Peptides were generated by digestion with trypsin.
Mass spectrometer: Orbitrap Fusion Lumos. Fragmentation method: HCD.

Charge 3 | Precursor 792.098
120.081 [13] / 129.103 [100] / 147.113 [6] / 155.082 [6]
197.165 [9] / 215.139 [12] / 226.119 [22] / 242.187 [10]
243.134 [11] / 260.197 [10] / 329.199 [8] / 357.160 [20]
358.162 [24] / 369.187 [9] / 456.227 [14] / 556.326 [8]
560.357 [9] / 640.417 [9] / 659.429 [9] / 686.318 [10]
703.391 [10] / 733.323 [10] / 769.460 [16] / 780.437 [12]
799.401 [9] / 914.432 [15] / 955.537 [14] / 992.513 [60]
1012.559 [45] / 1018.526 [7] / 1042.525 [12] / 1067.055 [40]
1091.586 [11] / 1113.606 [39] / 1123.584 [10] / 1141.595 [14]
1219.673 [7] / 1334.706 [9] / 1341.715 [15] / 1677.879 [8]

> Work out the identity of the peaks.
- y1 +K, 147.11
- y2 +L, 260.20
- y6, 780.44
- y8 +PD, 992.51
- y9 +V, 1091.59
- y10 +K, 1219.67
- y11 +D, 1334.71
- y14 +TEL, 1677.88
- y18^2+, 1018.53
- y19^2+ +P, 1067.06
- b2 +KI, 242.19
- y1-18, 129.10
- internal PGA, 226.12
- internal PGAM, 357.16
- internal PGAMV, 456.23
- internal PDMFLE, 733.32
- F immonium, 120.08

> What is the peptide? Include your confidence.
KIPGAMVTELDKVPDMFLELK [0.99]
Likely interfering peptide: LEDLTGWEVIVGPR/2 at m/z 792.43, with b2 243.13, b3 358.16, y6 640.42, y7 769.46, y8 955.54, y9 1012.56, y10 1113.61, y12 1341.72